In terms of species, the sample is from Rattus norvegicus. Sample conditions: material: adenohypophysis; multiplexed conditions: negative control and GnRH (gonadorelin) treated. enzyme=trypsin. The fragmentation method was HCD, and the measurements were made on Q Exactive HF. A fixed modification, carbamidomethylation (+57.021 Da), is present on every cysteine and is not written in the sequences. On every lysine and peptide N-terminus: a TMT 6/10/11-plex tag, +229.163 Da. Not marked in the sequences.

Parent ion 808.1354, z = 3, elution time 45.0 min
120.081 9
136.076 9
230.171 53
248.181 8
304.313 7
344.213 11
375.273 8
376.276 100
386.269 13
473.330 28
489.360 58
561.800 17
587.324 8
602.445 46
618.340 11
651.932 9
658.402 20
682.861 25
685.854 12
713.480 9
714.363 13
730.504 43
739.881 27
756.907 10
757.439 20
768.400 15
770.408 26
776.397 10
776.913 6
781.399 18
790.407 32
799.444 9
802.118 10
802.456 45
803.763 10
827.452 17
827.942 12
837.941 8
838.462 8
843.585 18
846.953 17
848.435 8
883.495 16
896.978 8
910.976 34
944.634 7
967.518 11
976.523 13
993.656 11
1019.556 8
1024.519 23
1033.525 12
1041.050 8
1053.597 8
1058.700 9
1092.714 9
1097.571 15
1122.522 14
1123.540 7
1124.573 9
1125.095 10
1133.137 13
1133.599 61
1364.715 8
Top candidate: RPPGGAGGGGELENTLQLIK [confident, 99%]
Molecular formula: C100[13C]8H182N28[15N]2O32 | Theoretical neutral mass: 2421.3746 Da | Error: +4.0 ppm | Intensity explained: 53% | Bonds covered: 10 of 19 | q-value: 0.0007 | Taxon: Rattus norvegicus | Measured neutral mass: 2421.384 Da
Annotation:
intact tag	230.171
y1	376.276
b1	386.269
y2	489.360
b11++	561.800
y3	602.445
b12++	618.340
b13++	682.861
y4-NH3	713.480
y4	730.504
b14++	739.881
b15-H2O++	781.399
b15++	790.407
precursor-NH3+++	802.456
b16-H2O++	837.941
y5	843.585
b16++	846.953
b17++	910.976
y6	944.634
b18++	967.518
b10-NH3	976.523
b13	1364.715